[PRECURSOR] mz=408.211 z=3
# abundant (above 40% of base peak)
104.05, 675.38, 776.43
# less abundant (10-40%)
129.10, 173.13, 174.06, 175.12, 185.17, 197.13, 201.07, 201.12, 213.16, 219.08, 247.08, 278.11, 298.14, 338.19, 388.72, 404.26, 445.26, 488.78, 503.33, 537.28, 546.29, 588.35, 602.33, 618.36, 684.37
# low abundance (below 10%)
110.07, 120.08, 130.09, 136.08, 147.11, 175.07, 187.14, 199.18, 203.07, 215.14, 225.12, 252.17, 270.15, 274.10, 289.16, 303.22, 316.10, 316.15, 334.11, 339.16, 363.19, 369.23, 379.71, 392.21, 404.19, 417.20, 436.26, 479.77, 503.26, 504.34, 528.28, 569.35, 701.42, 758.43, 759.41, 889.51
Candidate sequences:
  MDSLTGDVTKR - very strong, 99%
Molecular formula: C49H87N15O19S; Monoisotopic mass: 1221.6023 Da; Explained intensity: 69%; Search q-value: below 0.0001; From protein: Polyribonucleotide nucleotidyltransferase (pnp, Q72ER6); Measured neutral mass: 1221.611 Da; Residues whose order the peaks leave open: none
Matched peaks: 104.05 imm. M | 173.13 internal SL-28 | 175.07 internal DS-28 | 175.12 y1 | 187.14 internal LT-28 | 197.13 internal LT-18 | 201.12 internal SL | 203.07 internal DS | 215.14 internal LT | 219.08 a2 | 247.08 b2 | 252.17 y4^2 | 274.10 internal TGD | 298.14 internal DSL-18 | 303.22 y2 | 316.10 b3-18 | 316.15 internal DSL | 334.11 b3 | 338.19 y6^2 | 379.71 y7-18^2 | 388.72 y7^2 | 404.26 y3 | 417.20 internal DSLT | 436.26 y8-18^2 | 445.26 y8^2 | 479.77 y9-18^2 | 488.78 y9^2 | 503.33 y4 | 537.28 y10-18^2 | 546.29 y10^2 | 618.36 y5 | 675.38 y6 | 758.43 y7-18 | 759.41 y7-17 | 776.43 y7 | 889.51 y8

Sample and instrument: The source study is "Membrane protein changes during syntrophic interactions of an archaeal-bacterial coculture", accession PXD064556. Organisms in this study: Nitratidesulfovibrio vulgaris str. Hildenborough and Methanococcus maripaludis S2. Experimental condition: material: whole cells; medium: CCMA medium, anaerobic, 37 °C; time: stationary phase. Cleaved with trypsin. Data were collected with HCD fragmentation on Orbitrap Exploris 480.